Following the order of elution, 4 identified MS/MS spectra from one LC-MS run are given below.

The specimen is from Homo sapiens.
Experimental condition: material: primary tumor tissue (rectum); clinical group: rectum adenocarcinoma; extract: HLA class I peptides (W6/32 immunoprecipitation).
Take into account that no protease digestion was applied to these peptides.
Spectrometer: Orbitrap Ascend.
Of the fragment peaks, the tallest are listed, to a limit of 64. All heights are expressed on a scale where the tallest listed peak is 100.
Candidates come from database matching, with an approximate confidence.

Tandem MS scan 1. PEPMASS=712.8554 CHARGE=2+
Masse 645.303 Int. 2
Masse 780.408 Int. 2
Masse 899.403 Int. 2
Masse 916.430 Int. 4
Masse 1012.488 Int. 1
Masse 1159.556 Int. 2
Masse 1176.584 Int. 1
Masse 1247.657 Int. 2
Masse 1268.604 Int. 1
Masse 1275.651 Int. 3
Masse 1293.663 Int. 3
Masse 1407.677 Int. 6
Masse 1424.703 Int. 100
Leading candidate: RMLEDRDLFVM
Estimated confidence: 0.90
PTMs: none; Calculated monoisotopic mass: 1423.6952 Da; Precursor error: +0.7 ppm; Organism: Homo sapiens
Ion assignments:
Masse 645.303 Int. 2 = b5
Masse 780.408 Int. 2 = y6
Masse 899.403 Int. 2 = b7-NH3
Masse 916.430 Int. 4 = b7
Masse 1012.488 Int. 1 = b8-NH3
Masse 1159.556 Int. 2 = b9-NH3
Masse 1176.584 Int. 1 = b9
Masse 1247.657 Int. 2 = a10
Masse 1268.604 Int. 1 = y10
Masse 1275.651 Int. 3 = b10
Masse 1293.663 Int. 3 = ?
Masse 1407.677 Int. 6 = ?
Masse 1424.703 Int. 100 = prec

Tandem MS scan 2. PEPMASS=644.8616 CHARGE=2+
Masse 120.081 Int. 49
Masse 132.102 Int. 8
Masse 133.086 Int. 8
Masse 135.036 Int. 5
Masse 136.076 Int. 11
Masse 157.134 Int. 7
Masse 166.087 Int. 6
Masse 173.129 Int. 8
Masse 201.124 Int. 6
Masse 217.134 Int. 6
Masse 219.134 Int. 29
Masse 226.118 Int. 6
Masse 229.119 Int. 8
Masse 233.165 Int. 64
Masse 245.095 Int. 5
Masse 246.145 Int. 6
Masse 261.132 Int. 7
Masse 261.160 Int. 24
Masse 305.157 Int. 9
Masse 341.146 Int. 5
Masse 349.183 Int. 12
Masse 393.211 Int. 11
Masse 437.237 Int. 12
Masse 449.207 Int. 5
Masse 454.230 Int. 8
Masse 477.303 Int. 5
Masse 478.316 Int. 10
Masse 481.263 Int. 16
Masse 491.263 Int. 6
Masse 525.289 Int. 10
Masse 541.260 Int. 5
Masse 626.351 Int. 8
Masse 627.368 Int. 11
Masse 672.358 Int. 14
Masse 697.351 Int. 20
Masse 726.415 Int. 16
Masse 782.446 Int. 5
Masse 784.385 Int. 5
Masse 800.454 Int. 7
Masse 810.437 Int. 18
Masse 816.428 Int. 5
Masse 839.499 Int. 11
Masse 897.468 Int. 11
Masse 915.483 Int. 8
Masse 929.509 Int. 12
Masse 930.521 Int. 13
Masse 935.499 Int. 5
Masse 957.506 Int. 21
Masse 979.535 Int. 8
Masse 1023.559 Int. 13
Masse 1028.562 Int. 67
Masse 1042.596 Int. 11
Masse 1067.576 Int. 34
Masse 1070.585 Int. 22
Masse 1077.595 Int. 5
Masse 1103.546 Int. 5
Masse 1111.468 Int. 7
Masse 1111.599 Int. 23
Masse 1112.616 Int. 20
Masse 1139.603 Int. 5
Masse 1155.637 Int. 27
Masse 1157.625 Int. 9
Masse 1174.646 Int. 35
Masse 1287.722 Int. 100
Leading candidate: FLLDKPQDLSI
Estimated confidence: 0.99
PTMs: none; Calculated monoisotopic mass: 1287.7075 Da; Precursor error: +0.9 ppm; Organism: Homo sapiens
Ion assignments:
Masse 120.081 Int. 49 = immonium F
Masse 132.102 Int. 8 = y1
Masse 133.086 Int. 8 = ?
Masse 135.036 Int. 5 = ?
Masse 136.076 Int. 11 = ?
Masse 157.134 Int. 7 = ?
Masse 166.087 Int. 6 = ?
Masse 173.129 Int. 8 = ?
Masse 201.124 Int. 6 = y2-H2O
Masse 217.134 Int. 6 = ?
Masse 219.134 Int. 29 = y2
Masse 226.118 Int. 6 = ?
Masse 229.119 Int. 8 = ?
Masse 233.165 Int. 64 = a2
Masse 245.095 Int. 5 = ?
Masse 246.145 Int. 6 = ?
Masse 261.132 Int. 7 = ?
Masse 261.160 Int. 24 = b2
Masse 305.157 Int. 9 = ?
Masse 341.146 Int. 5 = PQD internal
Masse 349.183 Int. 12 = ?
Masse 393.211 Int. 11 = ?
Masse 437.237 Int. 12 = ?
Masse 449.207 Int. 5 = ?
Masse 454.230 Int. 8 = PQDL internal
Masse 477.303 Int. 5 = ?
Masse 478.316 Int. 10 = ?
Masse 481.263 Int. 16 = ?
Masse 491.263 Int. 6 = ?
Masse 525.289 Int. 10 = ?
Masse 541.260 Int. 5 = PQDLS internal
Masse 626.351 Int. 8 = ?
Masse 627.368 Int. 11 = ?
Masse 672.358 Int. 14 = y6
Masse 697.351 Int. 20 = ?
Masse 726.415 Int. 16 = ?
Masse 782.446 Int. 5 = y7-H2O
Masse 784.385 Int. 5 = ?
Masse 800.454 Int. 7 = y7
Masse 810.437 Int. 18 = ?
Masse 816.428 Int. 5 = ?
Masse 839.499 Int. 11 = ?
Masse 897.468 Int. 11 = y8-H2O
Masse 915.483 Int. 8 = y8
Masse 929.509 Int. 12 = a8
Masse 930.521 Int. 13 = ?
Masse 935.499 Int. 5 = ?
Masse 957.506 Int. 21 = b8
Masse 979.535 Int. 8 = ?
Masse 1023.559 Int. 13 = ?
Masse 1028.562 Int. 67 = y9
Masse 1042.596 Int. 11 = a9
Masse 1067.576 Int. 34 = ?
Masse 1070.585 Int. 22 = b9
Masse 1077.595 Int. 5 = ?
Masse 1103.546 Int. 5 = ?
Masse 1111.468 Int. 7 = ?
Masse 1111.599 Int. 23 = ?
Masse 1112.616 Int. 20 = ?
Masse 1139.603 Int. 5 = b10-H2O
Masse 1155.637 Int. 27 = ?
Masse 1157.625 Int. 9 = b10
Masse 1174.646 Int. 35 = ?
Masse 1287.722 Int. 100 = ?

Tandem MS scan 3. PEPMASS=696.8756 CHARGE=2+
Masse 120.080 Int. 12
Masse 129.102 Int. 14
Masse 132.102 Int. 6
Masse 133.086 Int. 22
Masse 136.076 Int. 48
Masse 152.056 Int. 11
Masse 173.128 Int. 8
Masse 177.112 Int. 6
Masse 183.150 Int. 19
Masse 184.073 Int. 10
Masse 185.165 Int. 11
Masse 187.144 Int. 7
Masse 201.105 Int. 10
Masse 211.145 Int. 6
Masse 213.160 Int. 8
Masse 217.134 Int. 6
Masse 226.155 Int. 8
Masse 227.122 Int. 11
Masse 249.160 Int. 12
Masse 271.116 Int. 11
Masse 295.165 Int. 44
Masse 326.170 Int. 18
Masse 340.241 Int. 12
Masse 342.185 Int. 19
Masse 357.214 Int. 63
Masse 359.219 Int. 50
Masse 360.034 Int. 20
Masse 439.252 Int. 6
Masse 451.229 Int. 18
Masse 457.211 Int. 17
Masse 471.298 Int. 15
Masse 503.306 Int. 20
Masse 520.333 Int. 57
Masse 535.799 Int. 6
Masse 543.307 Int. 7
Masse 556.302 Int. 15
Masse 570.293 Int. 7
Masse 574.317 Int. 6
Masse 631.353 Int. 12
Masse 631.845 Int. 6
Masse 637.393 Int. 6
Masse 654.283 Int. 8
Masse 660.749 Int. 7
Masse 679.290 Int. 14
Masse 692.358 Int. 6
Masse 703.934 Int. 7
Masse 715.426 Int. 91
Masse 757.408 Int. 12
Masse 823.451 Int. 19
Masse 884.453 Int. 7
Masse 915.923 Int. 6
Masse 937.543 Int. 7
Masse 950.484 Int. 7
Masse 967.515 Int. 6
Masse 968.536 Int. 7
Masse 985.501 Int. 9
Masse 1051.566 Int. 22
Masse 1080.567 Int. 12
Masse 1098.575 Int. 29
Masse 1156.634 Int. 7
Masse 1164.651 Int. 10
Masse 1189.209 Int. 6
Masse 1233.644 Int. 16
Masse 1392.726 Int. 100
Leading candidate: MPIDLGEKTIYL
Estimated confidence: 0.99
PTMs: none; Calculated monoisotopic mass: 1391.7370 Da; Precursor error: -0.3 ppm; Organism: Homo sapiens
Ion assignments:
Masse 120.080 Int. 12 = ?
Masse 129.102 Int. 14 = ?
Masse 132.102 Int. 6 = y1
Masse 133.086 Int. 22 = ?
Masse 136.076 Int. 48 = immonium Y
Masse 152.056 Int. 11 = ?
Masse 173.128 Int. 8 = ?
Masse 177.112 Int. 6 = ?
Masse 183.150 Int. 19 = ?
Masse 184.073 Int. 10 = ?
Masse 185.165 Int. 11 = ?
Masse 187.144 Int. 7 = ?
Masse 201.105 Int. 10 = a2
Masse 211.145 Int. 6 = ?
Masse 213.160 Int. 8 = ?
Masse 217.134 Int. 6 = ?
Masse 226.155 Int. 8 = ?
Masse 227.122 Int. 11 = ?
Masse 249.160 Int. 12 = ?
Masse 271.116 Int. 11 = ?
Masse 295.165 Int. 44 = y2
Masse 326.170 Int. 18 = PID internal
Masse 340.241 Int. 12 = ?
Masse 342.185 Int. 19 = b3
Masse 357.214 Int. 63 = ?
Masse 359.219 Int. 50 = ?
Masse 360.034 Int. 20 = ?
Masse 439.252 Int. 6 = PIDL internal
Masse 451.229 Int. 18 = ?
Masse 457.211 Int. 17 = b4
Masse 471.298 Int. 15 = ?
Masse 503.306 Int. 20 = ?
Masse 520.333 Int. 57 = ?
Masse 535.799 Int. 6 = ?
Masse 543.307 Int. 7 = ?
Masse 556.302 Int. 15 = ?
Masse 570.293 Int. 7 = b5
Masse 574.317 Int. 6 = y10-NH3++
Masse 631.353 Int. 12 = y11++
Masse 631.845 Int. 6 = ?
Masse 637.393 Int. 6 = y5
Masse 654.283 Int. 8 = ?
Masse 660.749 Int. 7 = ?
Masse 679.290 Int. 14 = ?
Masse 692.358 Int. 6 = ?
Masse 703.934 Int. 7 = ?
Masse 715.426 Int. 91 = ?
Masse 757.408 Int. 12 = ?
Masse 823.451 Int. 19 = y7
Masse 884.453 Int. 7 = b8
Masse 915.923 Int. 6 = ?
Masse 937.543 Int. 7 = ?
Masse 950.484 Int. 7 = ?
Masse 967.515 Int. 6 = ?
Masse 968.536 Int. 7 = ?
Masse 985.501 Int. 9 = b9
Masse 1051.566 Int. 22 = y9
Masse 1080.567 Int. 12 = b10-H2O
Masse 1098.575 Int. 29 = b10
Masse 1156.634 Int. 7 = ?
Masse 1164.651 Int. 10 = y10
Masse 1189.209 Int. 6 = ?
Masse 1233.644 Int. 16 = ?
Masse 1392.726 Int. 100 = ?

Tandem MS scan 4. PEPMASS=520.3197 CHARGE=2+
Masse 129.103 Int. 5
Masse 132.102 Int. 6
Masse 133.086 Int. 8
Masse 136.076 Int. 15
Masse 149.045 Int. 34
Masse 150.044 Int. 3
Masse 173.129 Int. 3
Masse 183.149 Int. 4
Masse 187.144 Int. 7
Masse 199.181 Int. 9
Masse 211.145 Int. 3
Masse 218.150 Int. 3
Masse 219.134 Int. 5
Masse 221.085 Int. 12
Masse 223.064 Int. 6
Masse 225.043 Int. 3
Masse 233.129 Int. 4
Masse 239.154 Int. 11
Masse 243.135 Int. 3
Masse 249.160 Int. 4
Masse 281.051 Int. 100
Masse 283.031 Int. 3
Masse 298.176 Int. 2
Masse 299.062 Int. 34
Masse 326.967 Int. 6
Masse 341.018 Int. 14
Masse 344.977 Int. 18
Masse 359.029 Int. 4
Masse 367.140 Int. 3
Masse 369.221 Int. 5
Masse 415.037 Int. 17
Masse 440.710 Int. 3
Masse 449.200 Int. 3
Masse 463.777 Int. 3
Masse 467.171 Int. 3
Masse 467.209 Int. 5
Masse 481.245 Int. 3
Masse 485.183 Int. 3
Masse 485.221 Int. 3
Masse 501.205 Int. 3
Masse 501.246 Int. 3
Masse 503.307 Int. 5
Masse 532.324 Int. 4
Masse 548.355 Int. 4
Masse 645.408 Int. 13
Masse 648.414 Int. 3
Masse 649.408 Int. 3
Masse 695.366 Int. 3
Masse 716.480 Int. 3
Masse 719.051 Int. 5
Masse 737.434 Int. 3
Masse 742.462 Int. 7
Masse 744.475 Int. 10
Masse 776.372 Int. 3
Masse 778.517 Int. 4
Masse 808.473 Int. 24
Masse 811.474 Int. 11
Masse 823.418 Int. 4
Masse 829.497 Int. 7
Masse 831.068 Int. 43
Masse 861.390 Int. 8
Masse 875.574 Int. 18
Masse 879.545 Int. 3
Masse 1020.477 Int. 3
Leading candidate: LPSPLPFRL
Estimated confidence: 0.90
PTMs: none; Calculated monoisotopic mass: 1038.6226 Da; Precursor error: +2.2 ppm; Organism: Homo sapiens
Ion assignments:
Masse 129.103 Int. 5 = ?
Masse 132.102 Int. 6 = y1
Masse 133.086 Int. 8 = ?
Masse 136.076 Int. 15 = ?
Masse 149.045 Int. 34 = ?
Masse 150.044 Int. 3 = ?
Masse 173.129 Int. 3 = ?
Masse 183.149 Int. 4 = a2
Masse 187.144 Int. 7 = ?
Masse 199.181 Int. 9 = ?
Masse 211.145 Int. 3 = b2
Masse 218.150 Int. 3 = ?
Masse 219.134 Int. 5 = ?
Masse 221.085 Int. 12 = ?
Masse 223.064 Int. 6 = ?
Masse 225.043 Int. 3 = ?
Masse 233.129 Int. 4 = ?
Masse 239.154 Int. 11 = ?
Masse 243.135 Int. 3 = ?
Masse 249.160 Int. 4 = ?
Masse 281.051 Int. 100 = ?
Masse 283.031 Int. 3 = ?
Masse 298.176 Int. 2 = b3
Masse 299.062 Int. 34 = ?
Masse 326.967 Int. 6 = ?
Masse 341.018 Int. 14 = ?
Masse 344.977 Int. 18 = ?
Masse 359.029 Int. 4 = ?
Masse 367.140 Int. 3 = ?
Masse 369.221 Int. 5 = ?
Masse 415.037 Int. 17 = ?
Masse 440.710 Int. 3 = ?
Masse 449.200 Int. 3 = ?
Masse 463.777 Int. 3 = y8++
Masse 467.171 Int. 3 = ?
Masse 467.209 Int. 5 = ?
Masse 481.245 Int. 3 = ?
Masse 485.183 Int. 3 = ?
Masse 485.221 Int. 3 = ?
Masse 501.205 Int. 3 = ?
Masse 501.246 Int. 3 = ?
Masse 503.307 Int. 5 = ?
Masse 532.324 Int. 4 = y4
Masse 548.355 Int. 4 = ?
Masse 645.408 Int. 13 = y5
Masse 648.414 Int. 3 = ?
Masse 649.408 Int. 3 = ?
Masse 695.366 Int. 3 = ?
Masse 716.480 Int. 3 = ?
Masse 719.051 Int. 5 = ?
Masse 737.434 Int. 3 = ?
Masse 742.462 Int. 7 = y6
Masse 744.475 Int. 10 = ?
Masse 776.372 Int. 3 = ?
Masse 778.517 Int. 4 = ?
Masse 808.473 Int. 24 = ?
Masse 811.474 Int. 11 = ?
Masse 823.418 Int. 4 = ?
Masse 829.497 Int. 7 = y7
Masse 831.068 Int. 43 = ?
Masse 861.390 Int. 8 = ?
Masse 875.574 Int. 18 = ?
Masse 879.545 Int. 3 = ?
Masse 1020.477 Int. 3 = ?